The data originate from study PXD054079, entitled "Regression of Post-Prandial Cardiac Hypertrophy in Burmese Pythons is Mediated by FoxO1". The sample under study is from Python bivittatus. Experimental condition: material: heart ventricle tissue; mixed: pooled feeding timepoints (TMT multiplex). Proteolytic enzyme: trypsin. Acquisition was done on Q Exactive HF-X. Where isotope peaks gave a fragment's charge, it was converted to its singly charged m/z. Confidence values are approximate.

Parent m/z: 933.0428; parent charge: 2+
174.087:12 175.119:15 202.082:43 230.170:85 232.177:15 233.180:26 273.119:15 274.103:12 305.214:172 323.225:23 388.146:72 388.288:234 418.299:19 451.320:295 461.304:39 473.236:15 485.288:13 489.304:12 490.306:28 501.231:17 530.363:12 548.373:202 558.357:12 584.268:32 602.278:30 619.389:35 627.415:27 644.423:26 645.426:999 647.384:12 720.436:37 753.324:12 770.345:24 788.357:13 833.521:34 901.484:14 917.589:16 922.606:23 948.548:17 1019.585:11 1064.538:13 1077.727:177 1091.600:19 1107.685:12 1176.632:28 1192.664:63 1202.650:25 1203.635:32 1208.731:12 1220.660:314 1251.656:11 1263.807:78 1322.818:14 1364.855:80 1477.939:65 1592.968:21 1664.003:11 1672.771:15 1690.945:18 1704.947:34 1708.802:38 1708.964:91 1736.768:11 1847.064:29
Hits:
  NSADLTWK(+304.21)PPK(+304.21) (99%)
Molecular formula: C73[13C]14H139N17[15N]4O23
Monoisotopic mass: 1864.0704 Da
Intensity explained: 75%
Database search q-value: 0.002
Protein match: Titin (TTN, A0A9F5I8Y1)
Residues: 15321-15331
Protein's organism: Python bivittatus
Explained peaks:
- y1, 451.320
- y2, 548.373
- y3, 645.426
- y4, 1077.727
- y5, 1263.807
- y6, 1364.855
- y7, 1477.939
- y8, 1592.968
- y9, 1664.003
- b2, 202.082
- b3, 273.119
- b4, 388.146
- b5, 501.231
- b6, 602.278
- b7, 788.357
- b8, 1220.660
- y2-H2O, 530.363
- y3-H2O, 627.415
- b6-H2O, 584.268
- b7-H2O, 770.345
- b8-H2O, 1202.650
- b8-NH3, 1203.635
- a2, 174.087
- a5, 473.236
- a8, 1192.664
- int. SAD, 274.103
- int. WK(+304.21), 619.389
- int. TWK(+304.21), 720.436
- int. LTWK(+304.21), 833.521
- tag ion, 305.214